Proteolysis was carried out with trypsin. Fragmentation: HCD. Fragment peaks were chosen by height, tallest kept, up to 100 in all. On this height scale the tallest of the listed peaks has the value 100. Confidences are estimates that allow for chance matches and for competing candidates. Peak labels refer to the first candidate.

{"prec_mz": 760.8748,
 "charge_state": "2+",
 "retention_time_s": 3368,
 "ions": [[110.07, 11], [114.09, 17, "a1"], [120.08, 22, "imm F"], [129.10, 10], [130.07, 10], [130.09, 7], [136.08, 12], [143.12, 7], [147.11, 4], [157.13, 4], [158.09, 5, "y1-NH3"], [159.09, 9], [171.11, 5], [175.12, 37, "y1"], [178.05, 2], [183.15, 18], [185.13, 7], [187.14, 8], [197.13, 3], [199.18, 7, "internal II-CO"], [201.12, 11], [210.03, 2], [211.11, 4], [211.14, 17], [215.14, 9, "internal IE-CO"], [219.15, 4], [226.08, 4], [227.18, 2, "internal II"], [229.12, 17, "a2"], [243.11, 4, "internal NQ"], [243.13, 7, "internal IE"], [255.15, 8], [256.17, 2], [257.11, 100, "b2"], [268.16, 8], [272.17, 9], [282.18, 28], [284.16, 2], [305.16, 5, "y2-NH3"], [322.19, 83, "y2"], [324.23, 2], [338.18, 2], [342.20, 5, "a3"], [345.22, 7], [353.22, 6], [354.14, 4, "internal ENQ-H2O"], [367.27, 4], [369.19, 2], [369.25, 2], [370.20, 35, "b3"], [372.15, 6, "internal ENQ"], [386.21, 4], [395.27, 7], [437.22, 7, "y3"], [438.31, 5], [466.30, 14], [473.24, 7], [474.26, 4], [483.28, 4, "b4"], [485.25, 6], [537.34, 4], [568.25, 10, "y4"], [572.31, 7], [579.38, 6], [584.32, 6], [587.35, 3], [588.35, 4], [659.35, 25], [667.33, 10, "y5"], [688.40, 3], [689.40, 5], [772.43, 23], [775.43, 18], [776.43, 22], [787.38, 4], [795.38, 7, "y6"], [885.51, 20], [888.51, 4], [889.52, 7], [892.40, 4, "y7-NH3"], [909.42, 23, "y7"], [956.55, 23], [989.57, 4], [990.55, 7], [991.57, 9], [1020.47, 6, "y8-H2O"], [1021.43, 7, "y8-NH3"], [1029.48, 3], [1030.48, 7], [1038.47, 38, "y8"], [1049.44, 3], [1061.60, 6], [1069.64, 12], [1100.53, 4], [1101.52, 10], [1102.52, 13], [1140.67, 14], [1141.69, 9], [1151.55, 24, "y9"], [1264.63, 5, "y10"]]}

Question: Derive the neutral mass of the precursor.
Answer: It is 1519.735 Da, since (m/z − 1.00728) × 2 gives that value.

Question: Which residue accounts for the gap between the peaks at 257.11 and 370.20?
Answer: The separation is 113.09, consistent with leucine or isoleucine (L/I) at residue mass 113.08.

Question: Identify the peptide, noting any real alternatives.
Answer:
1. (ac)-VDIIENQVMDFR, probability 99%